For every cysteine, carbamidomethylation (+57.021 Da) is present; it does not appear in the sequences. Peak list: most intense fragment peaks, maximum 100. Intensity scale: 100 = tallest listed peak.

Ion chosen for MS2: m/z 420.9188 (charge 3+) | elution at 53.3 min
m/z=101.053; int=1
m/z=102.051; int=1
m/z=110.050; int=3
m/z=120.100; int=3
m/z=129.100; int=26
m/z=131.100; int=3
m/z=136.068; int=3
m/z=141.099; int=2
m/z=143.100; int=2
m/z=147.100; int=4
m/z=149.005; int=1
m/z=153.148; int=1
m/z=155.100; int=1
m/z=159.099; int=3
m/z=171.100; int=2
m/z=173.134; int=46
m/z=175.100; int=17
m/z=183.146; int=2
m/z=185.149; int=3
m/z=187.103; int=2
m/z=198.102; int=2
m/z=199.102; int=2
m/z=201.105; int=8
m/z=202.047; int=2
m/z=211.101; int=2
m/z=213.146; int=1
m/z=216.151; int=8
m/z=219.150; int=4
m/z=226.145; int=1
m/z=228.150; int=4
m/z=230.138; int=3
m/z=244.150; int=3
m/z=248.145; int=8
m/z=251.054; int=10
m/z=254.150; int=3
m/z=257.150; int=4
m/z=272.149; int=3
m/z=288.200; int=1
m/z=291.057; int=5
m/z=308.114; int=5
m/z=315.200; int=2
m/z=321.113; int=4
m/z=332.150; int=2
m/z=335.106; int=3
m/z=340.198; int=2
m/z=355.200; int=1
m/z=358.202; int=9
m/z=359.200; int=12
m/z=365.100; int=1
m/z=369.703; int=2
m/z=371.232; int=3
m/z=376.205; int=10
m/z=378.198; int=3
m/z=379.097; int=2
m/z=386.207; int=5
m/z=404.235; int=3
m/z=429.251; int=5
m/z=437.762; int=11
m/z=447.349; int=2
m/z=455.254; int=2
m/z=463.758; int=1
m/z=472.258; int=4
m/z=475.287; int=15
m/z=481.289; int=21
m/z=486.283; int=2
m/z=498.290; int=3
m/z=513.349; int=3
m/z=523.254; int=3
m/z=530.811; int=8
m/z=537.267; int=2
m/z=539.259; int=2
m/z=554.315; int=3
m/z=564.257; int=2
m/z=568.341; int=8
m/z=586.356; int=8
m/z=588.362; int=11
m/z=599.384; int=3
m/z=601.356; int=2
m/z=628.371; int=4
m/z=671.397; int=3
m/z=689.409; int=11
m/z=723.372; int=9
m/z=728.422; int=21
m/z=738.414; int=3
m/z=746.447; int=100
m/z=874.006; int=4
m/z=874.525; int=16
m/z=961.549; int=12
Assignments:
475.29: y4
588.36: y5
689.41: y6
746.45: y7
874.53: y8
437.76: y8^2
961.55: y9
481.29: y9^2
530.81: y10^2
129.10: y1-H2O
358.20: y3-H2O
671.40: y6-H2O
728.42: y7-H2O
429.25: y8-NH3^2
498.29: b5-NH3
554.32: b6-H2O
187.10: internal VS
315.20: internal VSK
Proposed peptides:
1. SLVSKGTLVQTK: 99%
Precursor mass error: -8.2 ppm | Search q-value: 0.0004 | Stretches of unproven order: S1-L2, V9-K12

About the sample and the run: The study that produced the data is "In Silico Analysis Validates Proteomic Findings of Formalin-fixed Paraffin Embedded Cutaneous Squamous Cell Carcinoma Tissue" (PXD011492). Source species: Homo sapiens. Recorded for this sample: material: skin tissue, formalin-fixed paraffin-embedded, laser-capture microdissected; clinical group: cutaneous squamous cell carcinoma tumor. Digest: trypsin. The instrument was LTQ Orbitrap.